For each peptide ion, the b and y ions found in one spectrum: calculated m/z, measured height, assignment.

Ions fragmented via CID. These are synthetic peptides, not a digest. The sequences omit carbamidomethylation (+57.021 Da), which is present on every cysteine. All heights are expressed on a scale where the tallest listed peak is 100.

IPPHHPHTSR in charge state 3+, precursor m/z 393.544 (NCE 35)
175.119 2 y(1)
211.144 15 b(2)
223.132 1 b(4)++
250.632 1 y(4)++
262.151 2 y(2)
291.661 2 b(5)++
299.159 14 y(5)++
308.197 1 b(3)
340.187 1 b(6)++
363.199 3 y(3)
367.688 3 y(6)++
408.717 1 b(7)++
436.218 5 y(7)++
445.256 1 b(4)
459.241 1 b(8)++
484.744 100 y(8)++
500.258 1 y(4)
502.757 2 b(9)++
533.271 30 y(9)++
582.315 4 b(5)
597.310 3 y(5)
734.369 3 y(6)
871.428 1 y(7)

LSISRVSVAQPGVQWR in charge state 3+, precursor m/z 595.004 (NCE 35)
175.119 1 y(1)
181.103 1 y(2)++
201.123 4 b(2)
245.132 1 y(3)++
279.174 1 b(5)++
314.207 2 b(3)
323.177 1 y(5)++
361.198 4 y(2)
371.703 60 y(6)++
401.239 2 b(4)
421.758 5 b(8)++
435.733 5 y(7)++
457.277 10 b(9)++
471.251 13 y(8)++
489.257 9 y(3)
520.785 8 y(9)++
521.306 58 b(10)++
557.341 7 b(5)
564.301 5 y(10)++
569.833 9 b(11)++
588.325 19 y(4)
598.343 1 b(12)++
645.347 9 y(5)
647.878 6 b(13)++
656.409 5 b(6)
735.402 11 y(13)++
742.399 100 y(6)
743.441 39 b(7)
791.944 28 y(14)++
804.946 4 b(15)++
835.460 19 y(15)++
842.509 15 b(8)
870.458 8 y(7)
913.547 10 b(9)
941.495 4 y(8)
1040.564 1 y(9)
1041.605 23 b(10)
1127.596 1 y(10)
1195.679 1 b(12)

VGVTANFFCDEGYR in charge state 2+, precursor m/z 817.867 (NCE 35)
256.166 2 b(3)
338.182 5 y(2)
357.213 4 b(4)
395.204 19 y(3)
428.250 7 b(5)
524.246 24 y(4)
542.293 5 b(6)
547.224 2 y(8)++
604.245 6 y(9)++
639.273 25 y(5)
689.362 12 b(7)
690.288 36 y(11)++
739.822 10 y(12)++
768.333 9 y(13)++
799.304 61 y(6)
836.430 4 b(8)
946.372 100 y(7)
996.461 8 b(9)
1093.441 43 y(8)
1111.488 15 b(10)
1207.484 64 y(9)
1240.530 8 b(11)
1278.521 26 y(10)
1297.552 1 b(12)
1379.568 14 y(11)
1460.615 5 b(13)
1478.637 1 y(12)
1535.658 1 y(13)

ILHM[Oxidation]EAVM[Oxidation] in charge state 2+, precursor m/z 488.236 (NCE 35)
166.053 26 y(1)
227.175 1 b(2)
265.122 14 y(2)
320.660 1 b(5)++
336.159 2 y(3)
356.178 1 b(6)++
364.234 3 b(3)
375.151 1 y(6)++
405.713 3 b(7)++
431.694 1 y(7)++
465.201 3 y(4)
511.270 1 b(4)
612.237 3 y(5)
640.312 5 b(5)
711.349 22 b(6)
749.296 5 y(6)
810.418 100 b(7)
862.380 1 y(7)

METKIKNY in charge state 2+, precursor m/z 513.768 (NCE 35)
182.081 6 y(1)
261.090 43 b(2)
269.155 1 y(4)++
296.124 16 y(2)
302.162 1 b(5)++
333.203 1 y(5)++
362.138 10 b(3)
366.210 6 b(6)++
383.727 36 y(6)++
423.231 53 b(7)++
424.219 16 y(3)
448.248 6 y(7)++
490.233 16 b(4)
537.303 21 y(4)
603.317 25 b(5)
665.398 16 y(5)
731.412 24 b(6)
766.446 100 y(6)
845.455 5 b(7)
895.488 18 y(7)

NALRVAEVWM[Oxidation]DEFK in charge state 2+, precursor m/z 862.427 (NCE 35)
294.181 12 y(2)
299.171 1 b(3)
423.224 12 y(3)
427.248 2 b(8)++
455.272 6 b(4)
520.288 3 b(9)++
538.251 5 y(4)
550.242 1 y(8)++
554.341 3 b(5)
593.805 1 b(10)++
625.378 9 b(6)
635.295 1 y(10)++
651.319 1 b(11)++
685.286 7 y(5)
713.345 1 y(11)++
715.840 3 b(12)++
754.421 35 b(7)
769.887 3 y(12)++
789.375 5 b(13)++
805.406 4 y(13)++
853.489 100 b(8)
871.365 14 y(6)
970.434 13 y(7)
1039.568 21 b(9)
1099.476 7 y(8)
1170.514 4 y(9)
1186.604 7 b(10)
1269.582 4 y(10)
1301.631 29 b(11)
1425.683 1 y(11)
1430.673 28 b(12)
1538.767 1 y(12)
1577.742 12 b(13)